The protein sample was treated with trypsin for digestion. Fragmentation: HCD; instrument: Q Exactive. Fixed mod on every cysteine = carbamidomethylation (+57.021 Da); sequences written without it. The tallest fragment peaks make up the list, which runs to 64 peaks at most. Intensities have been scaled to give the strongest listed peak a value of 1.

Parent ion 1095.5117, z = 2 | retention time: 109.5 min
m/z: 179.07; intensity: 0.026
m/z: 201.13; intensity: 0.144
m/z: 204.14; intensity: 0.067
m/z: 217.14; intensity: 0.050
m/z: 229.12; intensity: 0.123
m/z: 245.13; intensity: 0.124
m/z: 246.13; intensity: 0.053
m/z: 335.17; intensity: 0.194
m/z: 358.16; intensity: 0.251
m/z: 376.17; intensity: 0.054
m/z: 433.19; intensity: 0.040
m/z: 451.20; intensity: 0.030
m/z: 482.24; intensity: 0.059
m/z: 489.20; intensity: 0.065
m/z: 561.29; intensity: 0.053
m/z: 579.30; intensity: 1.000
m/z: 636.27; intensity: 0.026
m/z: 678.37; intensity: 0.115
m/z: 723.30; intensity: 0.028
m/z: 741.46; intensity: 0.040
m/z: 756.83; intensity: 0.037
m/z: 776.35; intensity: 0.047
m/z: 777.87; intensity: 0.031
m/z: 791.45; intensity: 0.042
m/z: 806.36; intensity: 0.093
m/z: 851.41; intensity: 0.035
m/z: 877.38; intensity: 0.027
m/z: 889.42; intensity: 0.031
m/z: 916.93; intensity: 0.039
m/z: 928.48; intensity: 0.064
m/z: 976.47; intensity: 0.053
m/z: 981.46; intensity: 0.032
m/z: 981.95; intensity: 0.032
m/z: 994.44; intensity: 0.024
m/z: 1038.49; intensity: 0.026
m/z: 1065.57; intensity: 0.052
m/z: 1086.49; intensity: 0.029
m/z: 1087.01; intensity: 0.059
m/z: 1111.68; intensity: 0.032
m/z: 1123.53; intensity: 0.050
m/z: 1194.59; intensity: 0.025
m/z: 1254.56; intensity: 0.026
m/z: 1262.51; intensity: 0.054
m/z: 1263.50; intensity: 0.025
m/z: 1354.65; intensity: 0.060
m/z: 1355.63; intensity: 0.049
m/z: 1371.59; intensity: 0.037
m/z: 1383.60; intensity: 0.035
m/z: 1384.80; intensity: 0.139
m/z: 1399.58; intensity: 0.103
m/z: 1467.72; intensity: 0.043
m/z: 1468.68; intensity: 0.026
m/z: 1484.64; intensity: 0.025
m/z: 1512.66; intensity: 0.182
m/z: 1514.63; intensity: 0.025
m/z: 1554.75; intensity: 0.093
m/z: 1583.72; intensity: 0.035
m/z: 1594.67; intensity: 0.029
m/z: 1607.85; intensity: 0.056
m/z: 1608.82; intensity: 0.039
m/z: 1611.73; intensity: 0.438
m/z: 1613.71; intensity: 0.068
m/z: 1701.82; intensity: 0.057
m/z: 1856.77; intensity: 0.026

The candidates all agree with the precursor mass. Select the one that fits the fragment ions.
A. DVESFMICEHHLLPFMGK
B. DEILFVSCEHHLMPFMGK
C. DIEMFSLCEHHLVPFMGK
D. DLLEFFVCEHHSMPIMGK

Best fit: C
b and y ions with a match: 6 for A, 8 for B, 27 for C and 4 for D.

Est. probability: 99%
Peak labels: a(2) at 201.13; y(2) at 204.14; b(2) at 229.12; internal PF at 245.13; y(3) at 335.17; b(3) at 358.16; internal PFM at 376.17; internal PFMG at 433.19; y(4) at 482.24; b(4) at 489.20; y(5) at 579.30; b(5) at 636.27; y(6) at 678.37; b(6) at 723.30; b(12) 2+ at 756.83; y(13) 2+ at 777.87; y(7) at 791.45; b(13) 2+ at 806.36; y(14) 2+ at 851.41; y(15) 2+ at 916.93; y(16) 2+ at 981.46; y(9) at 1065.57; p-H2O 2+ at 1086.49; p-NH3 2+ at 1087.01; y(10) at 1194.59; b(10) at 1262.51; y(11) at 1354.65; b(11) at 1399.58; y(12) at 1467.72; b(12) at 1512.66; y(13) at 1554.75; a(13) at 1583.72; b(13) at 1611.73; y(14) at 1701.82